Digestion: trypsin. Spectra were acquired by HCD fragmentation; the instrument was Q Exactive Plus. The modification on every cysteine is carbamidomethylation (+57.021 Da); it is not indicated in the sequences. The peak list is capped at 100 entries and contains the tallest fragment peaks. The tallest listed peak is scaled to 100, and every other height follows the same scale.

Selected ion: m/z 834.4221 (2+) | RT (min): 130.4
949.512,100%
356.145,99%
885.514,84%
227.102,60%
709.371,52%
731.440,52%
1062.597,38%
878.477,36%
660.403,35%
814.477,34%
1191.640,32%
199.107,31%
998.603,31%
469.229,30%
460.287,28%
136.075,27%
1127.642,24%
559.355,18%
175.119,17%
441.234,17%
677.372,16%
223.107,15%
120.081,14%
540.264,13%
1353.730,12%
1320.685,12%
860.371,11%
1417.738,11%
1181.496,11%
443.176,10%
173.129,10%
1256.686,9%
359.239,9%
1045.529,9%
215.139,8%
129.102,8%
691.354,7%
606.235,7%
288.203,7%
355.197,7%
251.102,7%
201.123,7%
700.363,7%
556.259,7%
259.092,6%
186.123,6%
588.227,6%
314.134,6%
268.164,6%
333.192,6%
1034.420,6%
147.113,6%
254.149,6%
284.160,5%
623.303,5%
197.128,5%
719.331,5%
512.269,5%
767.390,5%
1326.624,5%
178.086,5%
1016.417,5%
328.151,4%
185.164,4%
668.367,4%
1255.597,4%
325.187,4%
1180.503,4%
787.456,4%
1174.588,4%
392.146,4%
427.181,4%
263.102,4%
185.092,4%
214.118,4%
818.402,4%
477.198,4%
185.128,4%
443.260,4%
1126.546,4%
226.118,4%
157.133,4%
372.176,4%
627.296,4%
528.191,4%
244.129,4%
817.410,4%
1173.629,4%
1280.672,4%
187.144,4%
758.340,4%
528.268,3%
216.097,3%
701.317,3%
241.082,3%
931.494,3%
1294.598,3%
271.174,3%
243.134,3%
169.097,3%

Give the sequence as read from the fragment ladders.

The precursor appears at m/z 834.4221 with charge 2+; its neutral mass is 1666.830 Da.

y series, read from the C-terminus, beginning at water plus a proton (19.018):
y1 175.119: +156.101 = R
y2 288.203: +113.084 = L/I
y3 359.239: +71.036 = A
y4 460.287: +101.048 = T
y5 559.355: +99.068 = V
y6 660.403: +101.048 = T
y7 731.440: +71.037 = A
y8 878.477: +147.037 = M(+15.99)
y9 949.512: +71.035 = A
y10 1062.597: +113.085 = L/I
y11 1191.640: +129.043 = E
y12 1320.685: +129.045 = E
y13 1417.738: +97.053 = P
Gap from the last y ion to MH+: 250.10 = a gap, perhaps S + Y

Take a proton (1.007) as the start and read the b series from the N-terminus:
b2 251.102: +250.095 = a gap, perhaps S + Y
b4 477.198: +226.096 = a gap, perhaps E + P
b5 606.235: +129.037 = E
b6 719.331: +113.096 = L/I

Together the steps give [250.095]PEELAM(+15.99)ATVTALR, with each open stretch written as its mass. Each L may be isoleucine.

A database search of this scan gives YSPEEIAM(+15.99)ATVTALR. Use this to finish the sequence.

Gap 250.095 -> YS (250.095)
Its calculated mass is 1666.824 Da, and the precursor gives 1666.830.

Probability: 0.99
Peak annotations:
m/z 175.119: y1
m/z 288.203: y2
m/z 359.239: y3
m/z 460.287: y4
m/z 559.355: y5
m/z 660.403: y6
m/z 731.440: y7
m/z 878.477: y8
m/z 949.512: y9
m/z 1062.597: y10
m/z 1191.640: y11
m/z 1320.685: y12
m/z 1417.738: y13
m/z 709.371: y13 2+
m/z 251.102: b2
m/z 477.198: b4
m/z 606.235: b5
m/z 719.331: b6
m/z 271.174: y2-NH3
m/z 443.260: y4-NH3
m/z 814.477: y8-CH4SO
m/z 885.514: y9-CH4SO
m/z 931.494: y9-H2O
m/z 998.603: y10-CH4SO
m/z 1127.642: y11-CH4SO
m/z 1173.629: y11-H2O
m/z 1256.686: y12-CH4SO
m/z 1353.730: y13-CH4SO
m/z 677.372: y13-CH4SO 2+
m/z 700.363: y13-H2O 2+
m/z 588.227: b5-H2O
m/z 701.317: b6-H2O
m/z 223.107: a2
m/z 157.133: int(IA-CO)
m/z 173.129: int(TV-CO)
m/z 185.092: int(SP)
m/z 185.128: int(IA)
m/z 199.107: int(PE-CO)
m/z 201.123: int(TV)
m/z 215.139: int(EI-CO)
m/z 227.102: int(PE)
m/z 241.082: int(EE-H2O)
m/z 243.134: int(EI)
m/z 259.092: int(EE)
m/z 314.134: int(SPE)
m/z 356.145: int(PEE)
m/z 372.176: int(EEI)
m/z 443.176: int(SPEE)
m/z 469.229: int(PEEI)
m/z 540.264: int(PEEIA)
m/z 136.075: immonium Y